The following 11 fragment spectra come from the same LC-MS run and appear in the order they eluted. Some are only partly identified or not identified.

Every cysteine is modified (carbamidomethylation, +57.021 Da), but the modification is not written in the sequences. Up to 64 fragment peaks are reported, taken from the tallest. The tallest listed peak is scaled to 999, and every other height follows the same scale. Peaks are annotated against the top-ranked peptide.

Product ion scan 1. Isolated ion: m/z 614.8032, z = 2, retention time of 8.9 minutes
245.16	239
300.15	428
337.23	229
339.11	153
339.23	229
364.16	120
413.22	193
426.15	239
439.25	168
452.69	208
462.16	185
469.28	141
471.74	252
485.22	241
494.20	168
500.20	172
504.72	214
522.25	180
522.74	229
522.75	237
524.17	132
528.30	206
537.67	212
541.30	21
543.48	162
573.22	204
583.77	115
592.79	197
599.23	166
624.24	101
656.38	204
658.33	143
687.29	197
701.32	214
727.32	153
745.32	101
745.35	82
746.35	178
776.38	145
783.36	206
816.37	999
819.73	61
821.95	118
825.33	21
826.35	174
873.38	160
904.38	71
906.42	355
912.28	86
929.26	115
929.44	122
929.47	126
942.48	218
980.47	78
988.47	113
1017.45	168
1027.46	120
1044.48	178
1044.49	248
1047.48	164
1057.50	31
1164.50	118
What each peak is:
- 745.35: y7
- 816.37: y8
- 929.47: y9
- 1044.49: y10
- 522.75: y10 2+
- 300.15: b3
- 541.30: b6
- 1027.46: y10-NH3
First choice: ALDLAGDTTSHK, probable, 90%
PTMs: none
Formula: C51H85N15O20
Order taken from the database: A1-L2, D7-K12

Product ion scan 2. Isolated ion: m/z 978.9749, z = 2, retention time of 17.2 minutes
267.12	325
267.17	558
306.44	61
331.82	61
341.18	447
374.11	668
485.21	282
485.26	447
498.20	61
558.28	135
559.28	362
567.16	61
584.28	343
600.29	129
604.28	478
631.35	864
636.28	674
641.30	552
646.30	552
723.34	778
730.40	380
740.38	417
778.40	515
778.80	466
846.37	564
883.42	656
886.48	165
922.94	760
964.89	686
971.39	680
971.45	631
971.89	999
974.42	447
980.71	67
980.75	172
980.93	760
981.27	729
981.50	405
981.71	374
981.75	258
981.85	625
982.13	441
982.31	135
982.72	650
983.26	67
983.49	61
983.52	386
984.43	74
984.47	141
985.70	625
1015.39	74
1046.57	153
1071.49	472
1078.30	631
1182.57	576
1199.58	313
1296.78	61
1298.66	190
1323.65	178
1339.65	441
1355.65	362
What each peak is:
- 846.37: y7
- 974.42: y9
- 1071.49: y10
- 1199.58: y11
- 600.29: y11 2+
- 1298.66: y12
- 1355.65: y13
- 778.40: y15 2+
- 886.48: b8
- 983.52: b9
- 1323.65: b13
- 1182.57: y11-NH3
- 485.21: b4-H2O
- 584.28: b5-H2O
- 641.30: b6-H2O
- 740.38: b7-H2O
- 883.42: b17-NH3 2+
First choice: ICQTVGVKPGAPDEAVCR, probable, 90%
PTMs: only the fixed ones
Formula: C81H137N25O27S2
Order taken from the database: I1-Q3, T4-V5, G10-A11, P12-D13, E14-R18

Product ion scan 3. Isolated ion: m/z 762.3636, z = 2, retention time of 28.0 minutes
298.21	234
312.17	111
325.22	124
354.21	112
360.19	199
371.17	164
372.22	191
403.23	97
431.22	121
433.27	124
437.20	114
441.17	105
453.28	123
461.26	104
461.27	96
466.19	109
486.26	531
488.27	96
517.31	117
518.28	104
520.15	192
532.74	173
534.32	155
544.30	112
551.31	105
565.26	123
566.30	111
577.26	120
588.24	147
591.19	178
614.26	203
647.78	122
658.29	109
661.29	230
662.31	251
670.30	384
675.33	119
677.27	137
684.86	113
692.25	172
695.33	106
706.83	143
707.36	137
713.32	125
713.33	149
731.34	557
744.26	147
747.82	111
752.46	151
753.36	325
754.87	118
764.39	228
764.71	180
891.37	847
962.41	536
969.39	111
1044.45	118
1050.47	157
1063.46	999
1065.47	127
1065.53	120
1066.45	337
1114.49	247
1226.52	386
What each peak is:
- 372.22: y3
- 486.26: y4
- 731.34: y7
- 891.37: y8
- 962.41: y9
- 1063.46: y10
- 1226.52: y11
- 670.30: y12 2+
- 298.21: b3
- 461.27: b4
- 354.21: y3-H2O
- 661.29: y12-H2O 2+
- 544.30: b5-H2O
- 433.27: a4
- 753.36: p-H2O 2+
First choice: LALYTACGGMNPQK, secure, 99%
PTMs: only the fixed ones
Formula: C65H106N18O20S2
Order taken from the database: L1-A2, G8-M10, P12-K14

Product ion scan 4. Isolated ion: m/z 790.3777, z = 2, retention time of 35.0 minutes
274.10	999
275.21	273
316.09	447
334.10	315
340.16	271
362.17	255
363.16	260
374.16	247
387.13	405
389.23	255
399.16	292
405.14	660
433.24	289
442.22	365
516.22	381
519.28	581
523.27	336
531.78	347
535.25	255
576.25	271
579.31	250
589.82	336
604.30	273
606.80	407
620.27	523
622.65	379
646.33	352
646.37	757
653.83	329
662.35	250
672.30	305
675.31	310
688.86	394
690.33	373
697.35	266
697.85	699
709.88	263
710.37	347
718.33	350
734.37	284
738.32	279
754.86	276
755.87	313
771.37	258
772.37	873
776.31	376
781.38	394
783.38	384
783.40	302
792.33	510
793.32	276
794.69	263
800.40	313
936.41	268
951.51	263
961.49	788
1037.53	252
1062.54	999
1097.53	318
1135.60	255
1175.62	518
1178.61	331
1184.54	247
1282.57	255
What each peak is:
- 389.23: y3
- 646.37: y5
- 961.49: y7
- 1062.54: y8
- 531.78: y8 2+
- 1175.62: y9
- 653.83: y10 2+
- 697.35: y11 2+
- 754.86: y12 2+
- 274.10: b3
- 405.14: b4
- 523.27: y8-NH3 2+
- 579.31: y9-H2O 2+
- 387.13: b4-H2O
- 781.38: p-H2O 2+
- 316.09: internal DSM-H2O
- 334.10: internal DSM
First choice: ADSMLTWEKEELK, secure, 99%
PTMs: none
Formula: C69H110N16O24S
Order taken from the database: W7-E8, K9-E10, E11-K13

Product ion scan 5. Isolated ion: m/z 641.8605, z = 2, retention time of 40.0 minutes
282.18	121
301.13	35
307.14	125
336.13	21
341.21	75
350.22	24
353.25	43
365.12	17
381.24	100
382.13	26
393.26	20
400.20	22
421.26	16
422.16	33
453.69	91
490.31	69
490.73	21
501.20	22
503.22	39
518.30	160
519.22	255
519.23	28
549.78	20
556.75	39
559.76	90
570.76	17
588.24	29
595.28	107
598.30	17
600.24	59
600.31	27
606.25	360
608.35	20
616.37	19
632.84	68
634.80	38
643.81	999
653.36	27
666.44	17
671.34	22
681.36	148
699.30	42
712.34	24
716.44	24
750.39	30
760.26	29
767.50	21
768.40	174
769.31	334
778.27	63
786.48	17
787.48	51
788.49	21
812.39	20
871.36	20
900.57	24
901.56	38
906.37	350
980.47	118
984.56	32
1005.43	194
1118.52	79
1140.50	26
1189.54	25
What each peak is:
- 341.21: y3
- 666.44: y6
- 767.50: y7
- 712.34: b7-H2O
First choice: ADLSETIIVPPK, probable, 90%
PTMs: none
Formula: C58H99N13O19
Order taken from the database: A1-E5, I7-V9, P10-K12

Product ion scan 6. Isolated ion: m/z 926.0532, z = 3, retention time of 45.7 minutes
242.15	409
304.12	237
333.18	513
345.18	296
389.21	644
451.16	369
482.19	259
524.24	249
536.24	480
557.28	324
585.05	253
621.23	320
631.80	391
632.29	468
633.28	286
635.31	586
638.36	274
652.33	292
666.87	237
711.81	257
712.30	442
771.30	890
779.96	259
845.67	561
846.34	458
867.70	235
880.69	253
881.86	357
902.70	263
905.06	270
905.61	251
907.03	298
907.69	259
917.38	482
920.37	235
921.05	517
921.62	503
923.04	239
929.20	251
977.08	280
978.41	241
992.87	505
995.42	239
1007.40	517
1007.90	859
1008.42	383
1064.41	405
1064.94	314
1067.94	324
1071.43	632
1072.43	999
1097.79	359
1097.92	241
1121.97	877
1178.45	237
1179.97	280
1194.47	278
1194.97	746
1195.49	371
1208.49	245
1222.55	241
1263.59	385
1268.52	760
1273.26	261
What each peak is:
- 333.18: y3
- 557.28: y5
- 631.80: y11 2+
- 711.81: y12 2+
- 1007.40: y17 2+
- 1071.43: y18 2+
- 1194.47: y20 2+
- 845.67: y21 3+
- 242.15: b2
- 389.21: b3
- 536.24: b4
- 635.31: b5
- 920.37: p-NH3 3+
- 712.30: y12 2+ isotope
- 1007.90: y17 2+ isotope
- 1194.97: y20 2+ isotope
First choice: LQFM[+15.9949]VQGCENMCPSM[+15.9949]NLFSHGTR, probable, 85% / something else, outside chance, 15%
PTMs: oxidation on M4 and oxidation on M15
Formula: C114H178N34O37S5
Order taken from the database: L1-Q2, G7-M11, P13-F18, S19-H20, G21-R23

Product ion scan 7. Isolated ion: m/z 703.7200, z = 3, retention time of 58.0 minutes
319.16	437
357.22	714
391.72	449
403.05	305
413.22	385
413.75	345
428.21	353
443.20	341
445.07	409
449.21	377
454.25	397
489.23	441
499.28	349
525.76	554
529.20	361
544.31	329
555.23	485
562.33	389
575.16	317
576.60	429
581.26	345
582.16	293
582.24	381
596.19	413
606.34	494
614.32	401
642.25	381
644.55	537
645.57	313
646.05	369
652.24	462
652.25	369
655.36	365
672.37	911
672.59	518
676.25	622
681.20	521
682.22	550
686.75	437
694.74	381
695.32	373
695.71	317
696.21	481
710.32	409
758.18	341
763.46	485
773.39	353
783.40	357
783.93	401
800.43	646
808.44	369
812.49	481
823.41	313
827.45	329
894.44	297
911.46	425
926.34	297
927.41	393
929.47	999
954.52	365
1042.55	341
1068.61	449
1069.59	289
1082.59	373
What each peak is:
- 544.31: y4
- 672.37: y5
- 800.43: y6
- 929.47: y7
- 1042.55: y8
- 954.52: b8
- 655.36: b11 2+
- 413.22: y3-H2O
- 783.40: y6-NH3
- 911.46: y7-H2O
- 808.44: b7-H2O
First choice: IKLEQDVQILEQQLQQR, probable, 90%
PTMs: none
Formula: C91H157N27O30
Order taken from the database: I1-Q8, L14-R17

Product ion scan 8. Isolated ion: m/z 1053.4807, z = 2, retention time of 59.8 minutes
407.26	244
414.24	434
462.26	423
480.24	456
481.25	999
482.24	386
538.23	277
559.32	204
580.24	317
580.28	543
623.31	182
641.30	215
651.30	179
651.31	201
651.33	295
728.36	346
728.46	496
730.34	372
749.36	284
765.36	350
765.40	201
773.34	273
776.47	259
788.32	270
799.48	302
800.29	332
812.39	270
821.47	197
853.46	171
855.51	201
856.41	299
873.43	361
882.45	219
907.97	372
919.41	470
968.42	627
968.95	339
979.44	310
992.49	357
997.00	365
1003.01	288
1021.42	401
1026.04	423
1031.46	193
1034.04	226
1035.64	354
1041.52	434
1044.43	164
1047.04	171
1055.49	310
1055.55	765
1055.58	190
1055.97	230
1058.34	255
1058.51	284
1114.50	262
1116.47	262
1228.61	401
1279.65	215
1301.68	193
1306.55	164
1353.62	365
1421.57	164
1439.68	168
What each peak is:
- 480.24: y4
- 1114.50: y10
- 968.42: y17 2+
- 580.28: b5
- 651.31: b6
- 765.36: b7
- 992.49: b9
First choice: GLM[+15.9949]VYANQVASDMMVSVM[+15.9949]K, uncertain, 45% / GLM[+15.9949]VYANQVASDMM[+15.9949]VSVMK, outside chance, 20% / GLM[+15.9949]VYANQVASDM[+15.9949]MVSVMK, outside chance, 20%

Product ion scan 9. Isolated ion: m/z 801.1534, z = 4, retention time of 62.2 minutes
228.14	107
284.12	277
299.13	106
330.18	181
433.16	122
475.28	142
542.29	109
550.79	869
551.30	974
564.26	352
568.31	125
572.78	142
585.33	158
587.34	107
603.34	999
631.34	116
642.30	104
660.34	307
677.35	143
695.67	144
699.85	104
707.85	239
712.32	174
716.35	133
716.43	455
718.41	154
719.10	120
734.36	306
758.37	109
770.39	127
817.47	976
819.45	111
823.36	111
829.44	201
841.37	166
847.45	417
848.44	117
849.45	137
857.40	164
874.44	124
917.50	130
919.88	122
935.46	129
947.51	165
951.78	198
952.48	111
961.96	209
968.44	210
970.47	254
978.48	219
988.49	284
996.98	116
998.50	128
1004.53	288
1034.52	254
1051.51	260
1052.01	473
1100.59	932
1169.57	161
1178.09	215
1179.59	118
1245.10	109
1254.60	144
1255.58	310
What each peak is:
- 475.28: y4
- 603.34: y5
- 716.43: y6
- 817.47: y7
- 1100.59: y10
- 550.79: y10 2+
- 970.47: y18 2+
- 1034.52: y19 2+
- 1178.09: y22 2+
- 564.26: b5
- 677.35: b6
- 734.36: b7
- 847.45: b8
- 1051.51: b20 2+
- 585.33: y5-H2O
- 542.29: y10-NH3 2+
- 961.96: y18-NH3 2+
- 1169.57: y22-NH3 2+
- 1254.60: y24-NH3 2+
- 330.18: b3-H2O
- 716.35: b7-H2O
- 829.44: b8-H2O
- 978.48: b19-H2O 2+
- 819.45: a8
- 284.12: internal PGE
- 551.30: y10 2+ isotope
- 1052.01: b20 2+ isotope
First choice: FSLESLGISSLQTSEHGTVQPGETIQSQIK, probable, 90%
PTMs: none
Formula: C138H225N37O50
Order taken from the database: F1-S5, S9-L11, T13-Q20, P21-E23, S27-K30

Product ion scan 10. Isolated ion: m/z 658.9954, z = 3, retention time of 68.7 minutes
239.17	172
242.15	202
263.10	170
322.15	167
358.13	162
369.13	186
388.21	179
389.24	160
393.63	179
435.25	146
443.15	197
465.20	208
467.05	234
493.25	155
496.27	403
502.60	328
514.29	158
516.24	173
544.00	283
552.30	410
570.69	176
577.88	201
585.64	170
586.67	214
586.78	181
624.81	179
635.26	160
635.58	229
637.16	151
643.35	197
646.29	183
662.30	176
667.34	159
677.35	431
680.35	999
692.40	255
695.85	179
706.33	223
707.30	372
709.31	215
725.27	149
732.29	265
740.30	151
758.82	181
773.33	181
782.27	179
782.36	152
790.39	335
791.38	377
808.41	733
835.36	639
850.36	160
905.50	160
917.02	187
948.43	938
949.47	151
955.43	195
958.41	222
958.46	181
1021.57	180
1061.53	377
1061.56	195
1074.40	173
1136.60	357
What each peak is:
- 389.24: y3
- 552.30: y4
- 680.35: y5
- 808.41: y6
- 514.29: b5
- 677.35: b6
- 955.43: b8
- 790.39: y6-H2O
- 791.38: y6-NH3
- 496.27: b5-H2O
First choice: IVDSVYYDVLQQYELK, probable, 90%
PTMs: none
Formula: C92H139N19O29
Order taken from the database: I1-V5, Y7-D8, V9-L10, E14-K16
Another precursor seems to contribute: AWIIQCWWR/2 at m/z 659.82, with y4 707.30, y5 835.36, y6 948.43, y7 1061.53

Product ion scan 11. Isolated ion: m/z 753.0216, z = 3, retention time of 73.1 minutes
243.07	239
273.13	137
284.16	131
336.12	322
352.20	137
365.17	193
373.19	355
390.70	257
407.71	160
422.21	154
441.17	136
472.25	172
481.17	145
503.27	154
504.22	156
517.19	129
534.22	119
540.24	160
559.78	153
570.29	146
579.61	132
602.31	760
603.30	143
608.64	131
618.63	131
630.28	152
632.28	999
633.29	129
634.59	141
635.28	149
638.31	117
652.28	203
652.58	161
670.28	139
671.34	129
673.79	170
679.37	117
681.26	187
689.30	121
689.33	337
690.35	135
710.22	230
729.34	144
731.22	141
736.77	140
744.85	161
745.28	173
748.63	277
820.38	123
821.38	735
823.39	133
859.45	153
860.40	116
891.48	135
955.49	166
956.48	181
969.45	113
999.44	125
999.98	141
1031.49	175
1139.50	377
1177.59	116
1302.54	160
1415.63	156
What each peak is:
- 602.31: y6
- 689.33: y7
- 820.38: y8
- 1139.50: y11
- 1302.54: y12
- 1415.63: y13
- 504.22: b4
- 632.28: b5
- 729.34: b6
- 955.49: b8
- 671.34: y7-H2O
- 336.12: internal YGD
- 373.19: internal PFQ
- 481.17: internal DFMS
First choice: VCPFQPILYGDFMSPGSDVK, probable, 90%
PTMs: only the fixed ones
Formula: C103H153N23O30S2
Order taken from the database: V1-F4, G10-F12, P15-K20

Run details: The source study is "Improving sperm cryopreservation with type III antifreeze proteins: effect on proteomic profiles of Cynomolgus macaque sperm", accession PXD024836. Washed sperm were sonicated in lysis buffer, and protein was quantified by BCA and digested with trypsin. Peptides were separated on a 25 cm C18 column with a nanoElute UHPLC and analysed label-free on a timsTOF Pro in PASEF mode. The sample: organism: Macaca fascicularis; material: sperm. Protease: trypsin. MS/MS acquired on timsTOF Pro.